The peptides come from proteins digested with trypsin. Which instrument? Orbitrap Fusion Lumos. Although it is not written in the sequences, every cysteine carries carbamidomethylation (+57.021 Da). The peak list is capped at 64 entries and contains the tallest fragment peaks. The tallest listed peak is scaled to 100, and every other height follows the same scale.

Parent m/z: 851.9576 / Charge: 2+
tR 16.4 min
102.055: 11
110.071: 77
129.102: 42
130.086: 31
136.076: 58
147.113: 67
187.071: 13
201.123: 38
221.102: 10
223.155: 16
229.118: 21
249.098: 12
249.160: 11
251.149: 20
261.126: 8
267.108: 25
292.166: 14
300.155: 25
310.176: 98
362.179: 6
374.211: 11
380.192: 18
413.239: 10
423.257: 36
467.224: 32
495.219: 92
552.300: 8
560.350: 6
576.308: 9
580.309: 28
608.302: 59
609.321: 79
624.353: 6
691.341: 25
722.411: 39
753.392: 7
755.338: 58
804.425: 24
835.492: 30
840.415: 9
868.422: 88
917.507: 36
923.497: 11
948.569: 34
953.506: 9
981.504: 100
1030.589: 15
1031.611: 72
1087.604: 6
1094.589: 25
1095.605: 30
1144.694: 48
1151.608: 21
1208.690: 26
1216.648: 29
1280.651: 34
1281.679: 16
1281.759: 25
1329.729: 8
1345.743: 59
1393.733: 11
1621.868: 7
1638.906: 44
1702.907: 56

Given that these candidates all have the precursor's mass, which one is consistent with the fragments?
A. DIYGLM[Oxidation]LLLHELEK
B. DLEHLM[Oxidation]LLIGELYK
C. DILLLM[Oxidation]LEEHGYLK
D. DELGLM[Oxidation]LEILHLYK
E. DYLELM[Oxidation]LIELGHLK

Answer B: DLEHLM[Oxidation]LLIGELYK. How many b and y ions does each candidate match? 2 for A, 22 for B, 4 for C, 6 for D and 1 for E.

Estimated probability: 99%
Peak identities:
| m/z | ion |
|---|---|
| 102.06 | Imm-E |
| 110.07 | Imm-H |
| 129.10 | y1-H2O |
| 130.09 | y1-NH3 |
| 136.08 | Imm-Y |
| 147.11 | y1 |
| 187.07 | internal GE |
| 201.12 | a2 |
| 223.16 | internal HL-CO |
| 229.12 | b2 |
| 249.10 | internal EH-H2O |
| 251.15 | internal HL |
| 261.13 | internal LM[Oxidation] |
| 267.11 | internal EH |
| 292.17 | y2-H2O |
| 300.16 | internal IGE |
| 310.18 | y2 |
| 362.18 | internal LEH-H2O |
| 374.21 | internal LM[Oxidation]L |
| 380.19 | internal LEH |
| 413.24 | internal LIGE |
| 423.26 | y3 |
| 467.22 | a4 |
| 495.22 | b4 |
| 552.30 | y4 |
| 576.31 | b10++ |
| 580.31 | a5 |
| 608.30 | b5 |
| 609.32 | y5 |
| 691.34 | b6-CH4SO |
| 722.41 | y6 |
| 755.34 | b6 |
| 804.43 | b7-CH4SO |
| 835.49 | y7 |
| 868.42 | b7 |
| 917.51 | b8-CH4SO |
| 948.57 | y8 |
| 953.51 | a8 |
| 981.50 | b8 |
| 1030.59 | b9-CH4SO |
| 1031.61 | y9-CH4SO |
| 1087.60 | b10-CH4SO |
| 1094.59 | b9 |
| 1095.61 | y9 |
| 1144.69 | y10-CH4SO |
| 1151.61 | b10 |
| 1208.69 | y10 |
| 1216.65 | b11-CH4SO |
| 1280.65 | b11 |
| 1281.76 | y11-CH4SO |
| 1329.73 | b12-CH4SO |
| 1345.74 | y11 |
| 1393.73 | b12 |
| 1702.91 | parent |